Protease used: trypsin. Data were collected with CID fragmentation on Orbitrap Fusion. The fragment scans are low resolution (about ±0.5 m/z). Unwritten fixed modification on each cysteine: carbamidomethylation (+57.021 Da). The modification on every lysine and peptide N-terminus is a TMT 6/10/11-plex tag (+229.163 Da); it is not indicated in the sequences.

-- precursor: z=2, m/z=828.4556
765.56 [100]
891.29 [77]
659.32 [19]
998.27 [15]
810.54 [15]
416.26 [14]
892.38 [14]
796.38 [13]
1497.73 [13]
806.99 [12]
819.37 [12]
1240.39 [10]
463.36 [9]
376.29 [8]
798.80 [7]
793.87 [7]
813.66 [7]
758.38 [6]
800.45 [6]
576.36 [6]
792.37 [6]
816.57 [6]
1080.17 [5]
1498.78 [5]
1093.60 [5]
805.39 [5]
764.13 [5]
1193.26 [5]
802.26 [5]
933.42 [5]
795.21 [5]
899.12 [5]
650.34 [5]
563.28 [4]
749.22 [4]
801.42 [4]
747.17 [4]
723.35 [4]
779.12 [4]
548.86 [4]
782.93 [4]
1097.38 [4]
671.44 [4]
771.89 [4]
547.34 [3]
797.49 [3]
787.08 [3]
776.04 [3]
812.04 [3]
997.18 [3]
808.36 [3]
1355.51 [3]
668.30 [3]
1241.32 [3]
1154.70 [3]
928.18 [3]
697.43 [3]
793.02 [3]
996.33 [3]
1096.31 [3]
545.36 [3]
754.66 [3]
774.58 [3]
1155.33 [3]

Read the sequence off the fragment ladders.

Precursor m/z 828.4556 at 2+ works out to 1654.897 Da neutral mass.

Starting from water plus a proton (19.018), the y series reads from the C-terminus:
y1 376.29: +357.27 = K(+229.16)
y2 463.36: +87.07 = S
y3 576.36: +113.00 = L/I
y4 723.35: +146.99 = F
y6 891.29: +167.94 = maybe A + P; order not shown
y8 1093.60: +202.31 = maybe A + M, or D + S, or T + T; order not shown
y9 1240.39: +146.79 = F
Step from the final y ion to the whole peptide (MH+): 415.51 = maybe W, or A + D, or E + G, or S + V, after taking off the terminal +229.16; order not shown

b fragments, read from the N-terminus, starting with one proton (1.007):
b? 416.26: +415.25 = maybe W, or A + D, or E + G, or S + V, after taking off the terminal +229.16; order not shown
b? 563.28: +147.02 = F
b? 650.34: +87.06 = S
b? 765.56: +115.22 = D
b? 933.42: +167.86 = maybe A + P; order not shown

Partial sequence: <415.25>FSD<167.86>FLSK. L = Leu or Ile.

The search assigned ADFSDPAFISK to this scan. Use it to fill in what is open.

[+229.1629]-AD accounts for the 415.25 gap (calc. 415.227).
PA accounts for the 167.86 gap (calc. 168.090).
Whole peptide: calculated 1654.897 Da, measured 1654.897.

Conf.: 0.99
Interpreted peaks: 376.29 y1 | 463.36 y2 | 576.36 y3 | 723.35 y4 | 891.29 y6 | 1093.60 y8 | 547.34 y8++ | 1240.39 y9 | 416.26 b2 | 563.28 b3 | 650.34 b4 | 765.56 b5 | 933.42 b7 | 545.36 b3-H2O | 819.37 precursor-H2O++ | 892.38 y6 13C | 1241.32 y9 13C